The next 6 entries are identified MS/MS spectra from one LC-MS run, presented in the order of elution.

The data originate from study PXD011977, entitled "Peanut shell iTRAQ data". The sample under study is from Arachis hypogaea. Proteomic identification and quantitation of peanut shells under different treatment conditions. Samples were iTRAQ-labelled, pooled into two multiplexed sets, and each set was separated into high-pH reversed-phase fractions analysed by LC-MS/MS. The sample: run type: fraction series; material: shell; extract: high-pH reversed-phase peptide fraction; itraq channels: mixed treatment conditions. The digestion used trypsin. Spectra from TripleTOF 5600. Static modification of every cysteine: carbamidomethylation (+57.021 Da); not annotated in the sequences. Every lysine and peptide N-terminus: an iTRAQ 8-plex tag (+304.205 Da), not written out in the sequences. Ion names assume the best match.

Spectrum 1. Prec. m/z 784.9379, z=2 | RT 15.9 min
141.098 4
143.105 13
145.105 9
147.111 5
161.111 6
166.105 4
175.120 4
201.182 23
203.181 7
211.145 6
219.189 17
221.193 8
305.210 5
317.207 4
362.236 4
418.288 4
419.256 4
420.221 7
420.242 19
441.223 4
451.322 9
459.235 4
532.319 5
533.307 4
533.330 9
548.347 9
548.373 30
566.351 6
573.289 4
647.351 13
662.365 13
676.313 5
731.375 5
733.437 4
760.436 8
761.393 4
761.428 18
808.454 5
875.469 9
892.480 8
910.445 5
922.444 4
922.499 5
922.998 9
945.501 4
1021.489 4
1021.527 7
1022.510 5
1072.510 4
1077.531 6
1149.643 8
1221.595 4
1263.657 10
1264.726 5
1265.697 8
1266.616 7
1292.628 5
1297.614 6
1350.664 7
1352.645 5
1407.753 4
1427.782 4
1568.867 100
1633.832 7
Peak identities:
- 451.322: y1 +K
- 548.373: y2 +P
- 808.454: y4 +ME
- 1149.643: y7 +IEV
- 420.242: b1 +D
- 533.330: b2 +I
- 662.365: b3 +E
- 761.428: b4 +V
- 892.480: b5 +M
- 1021.527: b6 +E
Peptide call: DIEVMEPK (secure)
Matched intensity: 22%; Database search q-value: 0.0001; Protein: 26S proteasome non-ATPase regulatory subunit 2 homolog (Ahy_A03g015199, A0A445E060)

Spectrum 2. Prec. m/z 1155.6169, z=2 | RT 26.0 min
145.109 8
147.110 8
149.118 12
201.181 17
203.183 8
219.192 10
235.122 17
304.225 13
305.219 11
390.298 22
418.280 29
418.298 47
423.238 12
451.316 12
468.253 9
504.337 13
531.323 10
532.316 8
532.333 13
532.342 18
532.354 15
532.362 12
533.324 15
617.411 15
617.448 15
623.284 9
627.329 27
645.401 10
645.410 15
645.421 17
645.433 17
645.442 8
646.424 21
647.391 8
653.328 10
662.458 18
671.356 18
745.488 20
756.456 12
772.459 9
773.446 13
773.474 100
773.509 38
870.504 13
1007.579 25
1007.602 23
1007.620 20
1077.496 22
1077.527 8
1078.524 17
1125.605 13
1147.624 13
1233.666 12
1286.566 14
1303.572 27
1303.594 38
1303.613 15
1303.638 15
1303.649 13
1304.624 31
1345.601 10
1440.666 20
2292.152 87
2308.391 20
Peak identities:
- 423.238: y3 +TFR
- 653.328: y5 +TE
- 1077.496: y9
- 1303.594: y11 +PE
- 1440.666: y12 +H
- 418.298: b1 +L
- 532.342: b2 +N
- 645.421: b3 +L
- 773.474: b4 +Q
- 1007.602: b6 +PH
- 1233.666: b8 +PE
- 1286.566: y11-NH3
- 756.456: b4-NH3
- 390.298: a1
- 504.337: a2
- 745.488: a4
Peptide call: LNLQPHPEGGFYTETFR (secure)
Matched intensity: 34%; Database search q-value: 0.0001; Protein: DUF985 domain-containing protein (Ahy_B04g068900, A0A444ZB05)

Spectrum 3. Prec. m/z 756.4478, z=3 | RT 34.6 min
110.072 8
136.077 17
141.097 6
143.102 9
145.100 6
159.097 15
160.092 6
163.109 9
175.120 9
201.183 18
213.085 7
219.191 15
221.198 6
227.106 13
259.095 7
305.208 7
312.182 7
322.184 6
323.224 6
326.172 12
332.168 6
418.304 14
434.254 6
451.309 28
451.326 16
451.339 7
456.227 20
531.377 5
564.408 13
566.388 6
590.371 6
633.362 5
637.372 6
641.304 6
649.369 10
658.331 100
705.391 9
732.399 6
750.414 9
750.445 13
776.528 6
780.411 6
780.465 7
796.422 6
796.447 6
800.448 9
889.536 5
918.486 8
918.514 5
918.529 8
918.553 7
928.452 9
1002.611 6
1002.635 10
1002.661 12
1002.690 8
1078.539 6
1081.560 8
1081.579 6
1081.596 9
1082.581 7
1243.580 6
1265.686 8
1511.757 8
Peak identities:
- 451.326: y1 +K
- 564.408: y2 +L
- 1002.661: y6
- 918.514: b7
- 1081.579: b8 +Y
- 1265.686: b10 +IA
- 750.445: prec-H2O+++
- 136.077: immonium Y
- 1082.581: b8 isotope
Peptide call: STVGTPAYIAPEVLLK (probable)
Matched intensity: 15%; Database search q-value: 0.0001

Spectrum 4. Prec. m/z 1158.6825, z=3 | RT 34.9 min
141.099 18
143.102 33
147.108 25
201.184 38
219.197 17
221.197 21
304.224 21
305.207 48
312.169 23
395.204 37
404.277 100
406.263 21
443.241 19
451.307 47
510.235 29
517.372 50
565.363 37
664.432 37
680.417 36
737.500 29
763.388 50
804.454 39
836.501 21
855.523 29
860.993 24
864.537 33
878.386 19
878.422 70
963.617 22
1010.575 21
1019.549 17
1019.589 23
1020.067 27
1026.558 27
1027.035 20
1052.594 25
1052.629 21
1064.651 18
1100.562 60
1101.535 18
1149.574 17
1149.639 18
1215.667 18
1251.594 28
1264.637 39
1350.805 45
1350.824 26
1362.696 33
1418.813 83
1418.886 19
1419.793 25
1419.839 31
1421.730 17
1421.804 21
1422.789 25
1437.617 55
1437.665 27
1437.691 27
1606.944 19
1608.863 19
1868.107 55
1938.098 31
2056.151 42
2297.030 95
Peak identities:
- 565.363: y2 +NK
- 664.432: y3 +V
- 864.537: y5 +SI
- 963.617: y6 +V
- 1064.651: y7 +T
- 1418.813: y11
- 737.500: b1 +K
- 1350.824: b7
- 804.454: b9++ +QE
- 860.993: b10++ +L
- 1868.107: b11 +F
- 2056.151: b13 +ST
- 1938.098: b12-NH3
- 1019.589: b13-H2O++
- 1020.067: b13-NH3++
Peptide call: KGLLQSDQELFSTPGAETVSIVNK (probable)
Matched intensity: 25%; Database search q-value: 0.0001

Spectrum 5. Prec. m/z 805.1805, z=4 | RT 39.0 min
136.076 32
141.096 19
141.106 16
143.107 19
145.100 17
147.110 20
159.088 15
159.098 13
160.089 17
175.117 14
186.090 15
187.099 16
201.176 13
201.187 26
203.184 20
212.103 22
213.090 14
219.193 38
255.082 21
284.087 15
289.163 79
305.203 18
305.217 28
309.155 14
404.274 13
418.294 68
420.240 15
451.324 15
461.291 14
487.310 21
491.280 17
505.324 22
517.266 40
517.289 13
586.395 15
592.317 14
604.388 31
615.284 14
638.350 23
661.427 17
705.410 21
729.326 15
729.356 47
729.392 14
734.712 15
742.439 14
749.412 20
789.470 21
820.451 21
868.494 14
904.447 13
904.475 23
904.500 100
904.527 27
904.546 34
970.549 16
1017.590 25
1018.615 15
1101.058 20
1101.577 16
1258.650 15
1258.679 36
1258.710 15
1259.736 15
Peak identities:
- 175.117: y1 +R
- 289.163: y2 +N
- 517.266: y4 +LD
- 729.356: y6 +PD
- 1258.710: y8 +PK
- 420.240: y8+++
- 1101.058: y16++
- 418.294: b1 +L
- 505.324: b2 +S
- 604.388: b3 +V
- 661.427: b4 +G
- 789.470: b5 +Q
- 904.500: b6 +D
- 1017.590: b7 +L
- 615.284: y5-NH3
- 487.310: b2-H2O
- 586.395: b3-H2O
- 212.103: int PN
- 309.155: int PPN
- 742.439: int PKPD
- 970.549: int PKPDLD
- 136.076: immonium Y
- 159.088: immonium W
Peptide call: LSVGQDLPPNYGDWLPKPDLDNR (secure)
Matched intensity: 47%; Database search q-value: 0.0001

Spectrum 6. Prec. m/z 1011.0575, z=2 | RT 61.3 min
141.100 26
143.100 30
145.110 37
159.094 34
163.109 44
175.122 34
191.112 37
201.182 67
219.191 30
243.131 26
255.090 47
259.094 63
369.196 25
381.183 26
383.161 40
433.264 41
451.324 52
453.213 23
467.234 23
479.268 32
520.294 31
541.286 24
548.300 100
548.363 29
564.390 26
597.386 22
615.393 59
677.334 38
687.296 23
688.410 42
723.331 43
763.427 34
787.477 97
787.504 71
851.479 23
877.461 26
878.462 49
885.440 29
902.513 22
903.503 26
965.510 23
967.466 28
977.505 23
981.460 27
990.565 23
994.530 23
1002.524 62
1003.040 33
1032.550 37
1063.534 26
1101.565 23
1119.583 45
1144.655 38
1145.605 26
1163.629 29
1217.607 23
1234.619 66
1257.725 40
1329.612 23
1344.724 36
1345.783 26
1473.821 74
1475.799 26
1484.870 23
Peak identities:
- 688.410: y5
- 787.477: y6 +V
- 902.513: y7 +D
- 1144.655: y9 +LE
- 1257.725: y10 +L
- 1473.821: y12 +ES
- 433.264: b1 +Q
- 548.300: b2 +D
- 677.334: b3 +E
- 877.461: b5 +SL
- 1119.583: b7 +LE
- 1234.619: b8 +D
- 1101.565: b7-H2O
- 1217.607: b8-NH3
- 520.294: a2
- 1002.524: prec-NH3++
- 159.094: immonium W
Peptide call: QDESLLEDVWTLLR (secure)
Matched intensity: 34%; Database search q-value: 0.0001